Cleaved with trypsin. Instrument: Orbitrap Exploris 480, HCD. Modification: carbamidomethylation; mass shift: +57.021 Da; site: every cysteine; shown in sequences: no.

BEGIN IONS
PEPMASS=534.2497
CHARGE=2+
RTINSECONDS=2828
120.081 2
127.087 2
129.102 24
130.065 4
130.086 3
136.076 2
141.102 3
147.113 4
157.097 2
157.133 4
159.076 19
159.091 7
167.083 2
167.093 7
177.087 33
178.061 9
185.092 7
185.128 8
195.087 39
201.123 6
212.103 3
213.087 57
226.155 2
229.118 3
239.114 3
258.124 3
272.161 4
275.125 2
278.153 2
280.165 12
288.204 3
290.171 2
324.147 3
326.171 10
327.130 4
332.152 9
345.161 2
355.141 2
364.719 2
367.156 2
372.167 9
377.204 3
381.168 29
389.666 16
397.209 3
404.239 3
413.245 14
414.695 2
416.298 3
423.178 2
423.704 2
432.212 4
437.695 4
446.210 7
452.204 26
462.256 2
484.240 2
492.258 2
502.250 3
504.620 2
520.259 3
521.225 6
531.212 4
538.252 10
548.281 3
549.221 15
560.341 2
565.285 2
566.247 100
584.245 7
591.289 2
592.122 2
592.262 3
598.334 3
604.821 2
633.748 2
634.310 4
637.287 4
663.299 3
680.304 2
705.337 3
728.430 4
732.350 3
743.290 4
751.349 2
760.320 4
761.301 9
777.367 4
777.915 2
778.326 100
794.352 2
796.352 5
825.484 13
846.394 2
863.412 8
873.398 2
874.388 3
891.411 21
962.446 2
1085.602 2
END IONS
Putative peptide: GHWANPDLAS
P(correct): 99%
Not ruled out: none
Molecular formula: C47H66N14O15
Error: +1.5 ppm
Bonds covered: 8 of 9
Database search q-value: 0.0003
Measured neutral mass: 1066.485 Da
Order taken from the database: G1-H2
Fragment assignments: 177.087 [y2], 290.171 [y3], 502.250 [y5], 195.087 [b2], 381.168 [b3], 452.204 [b4], 566.247 [b5], 663.299 [b6], 332.152 [b6(2+)], 778.326 [b7], 389.666 [b7(2+)], 891.411 [b8], 446.210 [b8(2+)], 962.446 [b9], 159.076 [y2-H2O], 272.161 [y3-H2O], 484.240 [y5-H2O], 549.221 [b5-NH3], 760.320 [b7-H2O], 761.301 [b7-NH3], 874.388 [b8-NH3], 437.695 [b8-NH3(2+)], 167.093 [a2], 538.252 [a5], 863.412 [a8], 157.133 [internal-LA-CO], 185.092 [internal-PD-CO], 185.128 [internal-LA], 201.123 [internal-DL-CO], 212.103 [internal-NP], 213.087 [internal-PD], 229.118 [internal-DL], 258.124 [internal-WA], 324.147 [internal-HW], 326.171 [internal-PDL], 327.130 [internal-NPD], 372.167 [internal-WAN], 397.209 [internal-PDLA], 159.091 [imm W]